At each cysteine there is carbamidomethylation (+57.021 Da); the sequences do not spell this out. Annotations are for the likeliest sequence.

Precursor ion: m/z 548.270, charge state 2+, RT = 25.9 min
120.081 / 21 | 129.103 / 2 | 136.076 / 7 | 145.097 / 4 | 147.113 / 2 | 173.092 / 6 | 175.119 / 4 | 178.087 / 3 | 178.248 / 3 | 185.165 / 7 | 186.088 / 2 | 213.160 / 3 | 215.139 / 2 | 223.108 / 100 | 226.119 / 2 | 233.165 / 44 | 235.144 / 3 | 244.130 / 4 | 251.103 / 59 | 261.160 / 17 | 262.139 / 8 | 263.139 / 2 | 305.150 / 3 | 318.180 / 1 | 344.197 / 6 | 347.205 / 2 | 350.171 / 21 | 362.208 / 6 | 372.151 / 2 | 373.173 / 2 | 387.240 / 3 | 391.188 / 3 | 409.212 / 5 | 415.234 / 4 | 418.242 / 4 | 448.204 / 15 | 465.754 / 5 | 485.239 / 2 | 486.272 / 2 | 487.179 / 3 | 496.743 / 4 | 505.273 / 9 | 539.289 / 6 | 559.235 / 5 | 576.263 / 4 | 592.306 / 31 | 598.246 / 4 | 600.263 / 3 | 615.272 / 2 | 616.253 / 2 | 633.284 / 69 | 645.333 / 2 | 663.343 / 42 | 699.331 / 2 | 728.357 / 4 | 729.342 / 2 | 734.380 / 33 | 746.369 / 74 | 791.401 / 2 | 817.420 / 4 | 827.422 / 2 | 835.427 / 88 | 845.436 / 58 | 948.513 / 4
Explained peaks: [(147.113, "y1 +K"), (262.139, "y2 +D"), (448.204, "y4 +GE"), (576.263, "y5 +Q"), (633.284, "y6 +G"), (746.369, "y7 +L"), (845.436, "y8 +V"), (251.103, "b2 +SY"), (350.171, "b3 +V"), (129.103, "y1-H2O"), (244.130, "y2-H2O"), (373.173, "y3-H2O"), (559.235, "y5-NH3"), (615.272, "y6-H2O"), (616.253, "y6-NH3"), (728.357, "y7-H2O"), (729.342, "y7-NH3"), (827.422, "y8-H2O"), (223.108, "a2"), (185.165, "int. VL-CO"), (186.088, "int. GQ"), (213.160, "int. VL"), (235.144, "int. YV-CO"), (263.139, "int. YV"), (372.151, "int. GQGE"), (136.076, "imm Y")]
Rank 1: SYVLGQGEDK (almost certain)
PTMs: none
Formula: C47H74N12O18
Intensity explained: 54%
Neutral mass: 1094.525 Da
Residues the ladder does not order: S1-Y2, G7-E8

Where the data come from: Sample species: Moorella thermoacetica ATCC 39073. Proteins extracted with 1% SDS and 8 M urea, sonicated, trypsin digested, C18 spin column cleanup; EASY-nano-LC 1200 coupled to Orbitrap Fusion Lumos, DDA, label-free. Experimental condition: strain: ATCC 39073. Digestion enzyme: trypsin. Which instrument and fragmentation? Orbitrap Fusion Lumos and HCD.